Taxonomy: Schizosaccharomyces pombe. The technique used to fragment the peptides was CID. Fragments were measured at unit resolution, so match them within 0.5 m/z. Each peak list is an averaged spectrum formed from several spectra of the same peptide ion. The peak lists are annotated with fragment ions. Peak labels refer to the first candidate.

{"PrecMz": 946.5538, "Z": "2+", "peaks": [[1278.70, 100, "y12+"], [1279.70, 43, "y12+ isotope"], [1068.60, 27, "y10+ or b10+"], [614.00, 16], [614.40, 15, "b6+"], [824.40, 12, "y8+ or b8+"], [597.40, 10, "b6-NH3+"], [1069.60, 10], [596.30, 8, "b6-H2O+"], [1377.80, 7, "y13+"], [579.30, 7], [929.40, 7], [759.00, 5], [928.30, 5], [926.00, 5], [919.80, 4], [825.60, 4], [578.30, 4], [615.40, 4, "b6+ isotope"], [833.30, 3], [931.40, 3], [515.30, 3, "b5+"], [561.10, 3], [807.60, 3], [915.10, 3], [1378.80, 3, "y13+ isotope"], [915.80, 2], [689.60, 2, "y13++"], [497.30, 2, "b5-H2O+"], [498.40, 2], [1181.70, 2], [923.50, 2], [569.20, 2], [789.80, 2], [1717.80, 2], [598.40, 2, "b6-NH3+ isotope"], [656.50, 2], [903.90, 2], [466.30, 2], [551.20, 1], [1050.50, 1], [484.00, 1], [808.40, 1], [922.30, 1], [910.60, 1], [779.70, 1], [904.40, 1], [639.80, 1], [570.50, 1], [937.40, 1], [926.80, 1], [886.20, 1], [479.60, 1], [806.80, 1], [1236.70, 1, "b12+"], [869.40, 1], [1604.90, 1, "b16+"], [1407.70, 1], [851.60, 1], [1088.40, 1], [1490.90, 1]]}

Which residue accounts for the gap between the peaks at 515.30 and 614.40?
Taking the difference yields 99.10, in agreement with valine (V), residue mass 99.07.

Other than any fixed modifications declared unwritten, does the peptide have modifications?
No modification to report.

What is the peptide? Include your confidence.
NLSSLVPIPFPAGPTIIR
Estimated confidence: very strong
Runners-up: none

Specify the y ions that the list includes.
y12 and y13.

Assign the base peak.
Peak at m/z 1278.70, assigned y12+: the last 12 residues (PIPFPAGPTIIR), charge 1+.